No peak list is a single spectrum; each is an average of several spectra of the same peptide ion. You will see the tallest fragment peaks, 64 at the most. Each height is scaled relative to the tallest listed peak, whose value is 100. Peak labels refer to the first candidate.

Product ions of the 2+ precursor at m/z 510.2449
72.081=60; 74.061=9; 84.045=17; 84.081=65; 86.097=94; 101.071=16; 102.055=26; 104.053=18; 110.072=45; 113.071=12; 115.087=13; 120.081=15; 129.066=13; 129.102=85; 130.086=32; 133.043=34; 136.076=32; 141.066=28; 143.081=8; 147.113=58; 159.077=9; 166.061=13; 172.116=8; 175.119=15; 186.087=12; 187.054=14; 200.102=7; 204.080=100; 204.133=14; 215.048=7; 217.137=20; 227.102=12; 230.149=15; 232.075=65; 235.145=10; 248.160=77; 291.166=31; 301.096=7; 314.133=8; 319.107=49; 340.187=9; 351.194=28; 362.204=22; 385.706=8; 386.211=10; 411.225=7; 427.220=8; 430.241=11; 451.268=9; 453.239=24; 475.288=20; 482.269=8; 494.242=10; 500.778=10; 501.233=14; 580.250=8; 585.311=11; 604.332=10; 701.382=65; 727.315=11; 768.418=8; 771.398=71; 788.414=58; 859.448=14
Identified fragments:
147.113 → y1
204.133 → y2
291.166 → y3
362.204 → y4
475.288 → y5
604.332 → y6
701.382 → y7
351.194 → y7(2+)
788.414 → y8
859.448 → y9
232.075 → b2
319.107 → b3
129.102 → y1-H2O
130.086 → y1-NH3
385.706 → y8-H2O(2+)
301.096 → b3-H2O
133.043 → a1
204.080 → a2
141.066 → int AS-H2O
159.077 → int AS
227.102 → int PE
314.133 → int SPE
340.187 → int PEL
411.225 → int PELA
427.220 → int SPEL
84.045 → E-H2O immonium
84.081 → K-NH3 immonium
86.097 → L/I immonium
102.055 → E immonium
Best match: C[Carbamidomethyl]ASPELASGK (prob. 0.99)
Mods: carbamidomethylation on C1
Formula: C41H70N12O16S
Monoisotopic mass: 1018.4753 Da
Share of listed intensity explained: 60%
Cleavages seen: 9 of 9
From protein: Ribonuclease E (rne, P21513)
Taxon: Escherichia coli

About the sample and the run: Organism of origin: Escherichia coli. Fragmentation method: HCD.